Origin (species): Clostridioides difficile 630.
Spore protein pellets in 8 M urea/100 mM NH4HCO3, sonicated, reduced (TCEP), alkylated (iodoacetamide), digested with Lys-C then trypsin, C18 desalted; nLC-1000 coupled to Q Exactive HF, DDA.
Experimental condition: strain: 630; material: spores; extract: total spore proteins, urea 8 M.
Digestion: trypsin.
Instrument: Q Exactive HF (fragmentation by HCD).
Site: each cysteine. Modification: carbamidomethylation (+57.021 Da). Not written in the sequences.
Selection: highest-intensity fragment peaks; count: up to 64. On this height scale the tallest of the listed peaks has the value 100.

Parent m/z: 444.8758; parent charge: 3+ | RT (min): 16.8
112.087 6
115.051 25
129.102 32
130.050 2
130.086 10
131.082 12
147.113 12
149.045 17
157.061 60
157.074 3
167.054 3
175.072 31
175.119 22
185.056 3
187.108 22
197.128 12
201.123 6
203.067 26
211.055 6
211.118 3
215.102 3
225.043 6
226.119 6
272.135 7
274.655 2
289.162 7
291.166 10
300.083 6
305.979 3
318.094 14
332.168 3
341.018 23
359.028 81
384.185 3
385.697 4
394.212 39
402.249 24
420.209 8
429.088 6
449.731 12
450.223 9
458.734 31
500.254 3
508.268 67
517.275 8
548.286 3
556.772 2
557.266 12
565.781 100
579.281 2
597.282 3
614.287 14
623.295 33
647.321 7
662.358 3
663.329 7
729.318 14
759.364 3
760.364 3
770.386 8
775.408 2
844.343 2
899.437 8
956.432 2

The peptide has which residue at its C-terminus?
Arginine [R].

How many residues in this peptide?
11 amino acid residues.

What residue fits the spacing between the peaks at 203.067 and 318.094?
gap=115.027; residue=aspartate (D); residue mass=115.027

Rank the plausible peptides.
SDDVENRDINR
Est. probability: 99%

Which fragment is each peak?
* 112.087 = immonium R-NH3
* 175.072 = a2
* 175.119 = y1
* 185.056 = b2-H2O
* 187.108 = int. DV-CO
* 203.067 = b2
* 215.102 = int. DV
* 272.135 = y2-NH3
* 289.162 = y2
* 300.083 = b3-H2O
* 318.094 = b3
* 385.697 = y6-NH3++
* 394.212 = y6++
* 402.249 = y3
* 449.731 = y7-H2O++
* 450.223 = y7-NH3++
* 458.734 = y7++
* 508.268 = y8++
* 517.275 = y4
* 556.772 = y9-H2O++
* 557.266 = y9-NH3++
* 565.781 = y9++
* 614.287 = y10-H2O++
* 623.295 = y10++
* 770.386 = y6-NH3
* 899.437 = y7-NH3

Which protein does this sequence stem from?
Protein-arginine kinase (mcsB, Q18CB0), residues 311 to 321.

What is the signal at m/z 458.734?
You are looking at y7++ at m/z 458.734, which corresponds to the last 7 residues (ENRDINR), charge 2+.

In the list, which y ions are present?
y1, y2, y3, y4, y6, y7, y8, y9 and y10.